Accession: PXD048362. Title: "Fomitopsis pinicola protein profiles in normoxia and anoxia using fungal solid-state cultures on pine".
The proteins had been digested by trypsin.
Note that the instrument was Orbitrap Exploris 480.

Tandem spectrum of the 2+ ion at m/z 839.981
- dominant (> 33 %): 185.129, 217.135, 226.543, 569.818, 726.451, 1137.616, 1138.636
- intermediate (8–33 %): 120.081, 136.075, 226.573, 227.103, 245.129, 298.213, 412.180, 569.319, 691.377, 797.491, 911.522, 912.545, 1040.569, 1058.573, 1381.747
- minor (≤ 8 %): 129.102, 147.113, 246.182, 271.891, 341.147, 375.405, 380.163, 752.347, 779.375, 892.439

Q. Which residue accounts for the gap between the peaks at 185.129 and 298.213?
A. The residue mass of leucine or isoleucine (L/I) is 113.084, which matches the gap of 113.084.

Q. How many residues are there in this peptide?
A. Number of residues: 16.

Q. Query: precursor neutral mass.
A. 1677.947 Da [(m/z − 1.00728) × 2].

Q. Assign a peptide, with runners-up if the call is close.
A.
* LALPFPENAPGNVLVK (confidence 0.99)

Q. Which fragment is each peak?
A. 120.081 (imm(F)), 129.102 (y1-H2O), 147.113 (y1), 185.129 (b2), 217.135 (int. PF-CO), 227.103 (int. PE), 245.129 (int. PF), 246.182 (y2), 298.213 (b3), 341.147 (int. PEN), 412.180 (int. PENA), 569.319 (y11 2+), 569.818 (y11 2+ isotope), 691.377 (y13 2+), 726.451 (y7), 797.491 (y8), 911.522 (y9), 1040.569 (y10), 1137.616 (y11), 1381.747 (y13)

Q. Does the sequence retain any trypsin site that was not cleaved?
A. The peptide contains none.

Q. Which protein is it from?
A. Probable quinone oxidoreductase (FOMPIDRAFT_120340, S8DXX7, Fomitopsis schrenkii), residues 24 to 39.

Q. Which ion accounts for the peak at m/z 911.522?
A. m/z 911.522 is labelled y9, which refers to the last 9 residues (NAPGNVLVK), charge 1+.

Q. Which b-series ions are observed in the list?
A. b2 and b3.